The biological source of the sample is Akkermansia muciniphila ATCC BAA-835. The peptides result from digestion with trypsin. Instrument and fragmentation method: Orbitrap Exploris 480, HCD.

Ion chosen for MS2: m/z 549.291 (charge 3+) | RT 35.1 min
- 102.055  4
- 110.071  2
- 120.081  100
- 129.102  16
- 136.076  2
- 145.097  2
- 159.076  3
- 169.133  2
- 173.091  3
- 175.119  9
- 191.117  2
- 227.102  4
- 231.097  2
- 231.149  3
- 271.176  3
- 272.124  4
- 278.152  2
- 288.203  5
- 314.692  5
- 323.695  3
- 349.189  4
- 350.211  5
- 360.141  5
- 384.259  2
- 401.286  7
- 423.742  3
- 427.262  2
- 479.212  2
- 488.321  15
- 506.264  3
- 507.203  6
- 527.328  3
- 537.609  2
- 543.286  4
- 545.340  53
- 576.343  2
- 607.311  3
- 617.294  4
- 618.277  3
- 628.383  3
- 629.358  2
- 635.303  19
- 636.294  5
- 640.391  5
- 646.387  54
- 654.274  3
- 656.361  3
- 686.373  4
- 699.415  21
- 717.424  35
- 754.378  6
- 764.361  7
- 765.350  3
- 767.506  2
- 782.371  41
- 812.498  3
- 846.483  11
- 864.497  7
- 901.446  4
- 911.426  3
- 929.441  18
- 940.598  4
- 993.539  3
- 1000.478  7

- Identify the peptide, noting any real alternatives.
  {"KFTEEFFATGSLLR": 0.99}

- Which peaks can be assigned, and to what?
  102.055 = imm. E, 120.081 = imm. F, 145.097 = AT-CO internal, 159.076 = TG internal, 173.091 = AT internal, 175.119 = y1, 231.097 = TE internal, 271.176 = y2-NH3, 288.203 = y2, 314.692 = y6-H2O++, 323.695 = y6++, 350.211 = y7-H2O++, 360.141 = TEE internal, 384.259 = y3-NH3, 401.286 = y3, 423.742 = y8-H2O++, 488.321 = y4, 506.264 = b4, 527.328 = y5-H2O, 543.286 = p-H2O+++, 545.340 = y5, 607.311 = a5, 617.294 = b5-H2O, 618.277 = b5-NH3, 628.383 = y6-H2O, 629.358 = y6-NH3, 635.303 = b5, 646.387 = y6, 699.415 = y7-H2O, 717.424 = y7, 754.378 = a6, 764.361 = b6-H2O, 765.350 = b6-NH3, 782.371 = b6, 846.483 = y8-H2O, 864.497 = y8, 901.446 = a7, 911.426 = b7-H2O, 929.441 = b7, 1000.478 = b8

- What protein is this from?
  inorganic diphosphatase (Amuc_1225, B2URG5), residues 432 to 445.